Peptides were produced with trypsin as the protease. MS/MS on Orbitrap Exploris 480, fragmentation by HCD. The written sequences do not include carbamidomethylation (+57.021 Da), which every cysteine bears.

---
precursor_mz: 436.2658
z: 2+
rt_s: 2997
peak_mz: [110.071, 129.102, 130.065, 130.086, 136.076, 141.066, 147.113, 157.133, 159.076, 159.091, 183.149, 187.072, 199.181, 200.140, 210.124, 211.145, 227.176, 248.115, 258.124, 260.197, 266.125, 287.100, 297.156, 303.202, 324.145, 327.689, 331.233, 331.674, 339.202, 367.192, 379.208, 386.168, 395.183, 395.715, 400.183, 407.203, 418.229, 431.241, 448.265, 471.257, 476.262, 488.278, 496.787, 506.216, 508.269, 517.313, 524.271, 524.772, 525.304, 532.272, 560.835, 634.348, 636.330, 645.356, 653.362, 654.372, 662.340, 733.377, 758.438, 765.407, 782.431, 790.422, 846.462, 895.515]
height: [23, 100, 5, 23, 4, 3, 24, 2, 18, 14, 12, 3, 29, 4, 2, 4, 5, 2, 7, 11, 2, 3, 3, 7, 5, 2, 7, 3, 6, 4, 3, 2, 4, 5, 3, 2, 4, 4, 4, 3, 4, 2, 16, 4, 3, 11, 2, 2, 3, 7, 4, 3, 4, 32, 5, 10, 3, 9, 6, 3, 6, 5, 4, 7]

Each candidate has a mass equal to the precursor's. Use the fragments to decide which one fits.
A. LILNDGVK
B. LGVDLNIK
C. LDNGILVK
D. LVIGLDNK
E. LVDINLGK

Option A. b and y ion matches: 7 for A, 3 for B, 3 for C, 2 for D and 2 for E.

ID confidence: 0.99
Annotation:
mz,ion
129.102,y1-H2O
645.356,y6
199.181,a2
147.113,y1
130.086,y1-NH3
303.202,y3
258.124,y5-NH3(2+)
532.272,y5
758.438,y7
227.176,b2
418.229,y4
400.183,int LNDG
287.100,int NDG
386.168,int NDGV
Further peaks fit a co-eluting peptide: DAKPLQHWALK (3+, m/z 436.25): b2 187.072, y2 260.197, y3 331.233, y4 517.313, b5 525.304, b6 653.362, y5 654.372, y6 782.431, b7 790.422, y7 895.515